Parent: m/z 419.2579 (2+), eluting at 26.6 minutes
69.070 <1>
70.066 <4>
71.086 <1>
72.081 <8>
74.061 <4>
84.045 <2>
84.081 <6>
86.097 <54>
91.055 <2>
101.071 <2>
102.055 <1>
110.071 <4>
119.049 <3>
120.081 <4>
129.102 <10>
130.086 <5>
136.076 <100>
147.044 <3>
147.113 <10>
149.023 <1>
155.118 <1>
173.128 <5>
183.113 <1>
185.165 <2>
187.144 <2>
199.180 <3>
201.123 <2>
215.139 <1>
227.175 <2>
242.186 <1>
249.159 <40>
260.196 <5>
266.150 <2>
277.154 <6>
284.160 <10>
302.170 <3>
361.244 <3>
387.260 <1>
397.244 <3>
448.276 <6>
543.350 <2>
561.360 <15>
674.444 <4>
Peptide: YLLSTLK, very strong, 99%
Explained intensity: 87%
Protein match: Proline--tRNA ligase (proS, B6EHZ8)
Location: 6-12
Assigned peaks: 74.061 (imm. T); 84.081 (imm. K-NH3); 86.097 (imm. L/I); 129.102 (y1-H2O); 130.086 (y1-NH3); 136.076 (imm. Y); 147.113 (y1); 173.128 (internal LS-CO); 183.113 (internal LS-H2O); 187.144 (internal TL-CO); 199.180 (internal LL-CO); 201.123 (internal LS); 215.139 (internal TL); 227.175 (internal LL); 242.186 (y2-H2O); 249.159 (a2); 260.196 (y2); 277.154 (b2); 284.160 (internal LST-H2O); 302.170 (internal LST); 361.244 (y3); 448.276 (y4); 543.350 (y5-H2O); 561.360 (y5); 674.444 (y6)

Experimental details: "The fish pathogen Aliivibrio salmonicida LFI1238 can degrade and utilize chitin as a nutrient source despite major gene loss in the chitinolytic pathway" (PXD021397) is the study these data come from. Species: Aliivibrio salmonicida LFI1238. Conditions of this sample: strain: LFI1238; medium: minimal medium with 1% beta-chitin as sole carbon source; time: mid-exponential phase. Proteins were digested with trypsin. How were the spectra acquired? On Q Exactive, using HCD.